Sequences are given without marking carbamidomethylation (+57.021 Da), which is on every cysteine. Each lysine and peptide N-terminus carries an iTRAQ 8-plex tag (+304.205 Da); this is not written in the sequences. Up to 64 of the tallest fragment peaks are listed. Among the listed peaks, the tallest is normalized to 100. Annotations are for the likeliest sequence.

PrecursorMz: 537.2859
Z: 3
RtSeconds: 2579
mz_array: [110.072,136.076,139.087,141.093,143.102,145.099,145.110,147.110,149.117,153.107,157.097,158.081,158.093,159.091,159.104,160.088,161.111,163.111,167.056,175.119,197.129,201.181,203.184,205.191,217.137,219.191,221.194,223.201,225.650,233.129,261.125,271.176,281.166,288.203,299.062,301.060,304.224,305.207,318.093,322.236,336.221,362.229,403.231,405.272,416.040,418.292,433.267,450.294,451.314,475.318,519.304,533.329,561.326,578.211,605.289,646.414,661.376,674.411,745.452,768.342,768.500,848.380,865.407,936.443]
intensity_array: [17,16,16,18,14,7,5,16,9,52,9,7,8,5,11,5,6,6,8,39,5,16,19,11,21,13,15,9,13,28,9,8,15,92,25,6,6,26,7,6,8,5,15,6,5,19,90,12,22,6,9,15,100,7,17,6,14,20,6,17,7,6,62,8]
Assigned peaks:
175.119: y(1)+
288.203: y(2)+
403.231: y(3)+
605.289: y(5)+
865.407: y(7)+
936.443: y(8)+
433.267: b(1)+
561.326: b(2)+
674.411: b(3)+
745.452: b(4)+
158.093: y(1)-NH3+
271.176: y(2)-NH3+
848.380: y(7)-NH3+
405.272: a(1)+
646.414: a(3)+
233.129: PY-CO internal
261.125: PY internal
318.093: SDD internal
578.211: PYSDD internal
136.076: Y immonium
Hits:
#1 QQLAPYSDDLR (99%)
Mods: only the fixed ones; Molecular formula: C63[13C]7H112N19[15N]O23; Calculated mass: 1608.8414 Da; Mass error: -3.5 ppm; Matched intensity: 50%; Neutral mass: 1608.836 Da; Order not fixed by the main ion series: P5-Y6, S7-D8

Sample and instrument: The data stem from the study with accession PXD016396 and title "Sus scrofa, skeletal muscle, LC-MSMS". Sample from Sus scrofa domesticus. Conditions of this sample: run type: fraction series; strain: Duroc x Landrace x Large White crossbred; material: longissimus dorsi skeletal muscle; multiplexed diets: control (1.31% lysine), lysine deficiency (0.83% lysine), lysine rescue, pooled reference; fraction: 10. The proteins had been digested by trypsin. Spectra were acquired by HCD fragmentation; the instrument was Orbitrap Fusion.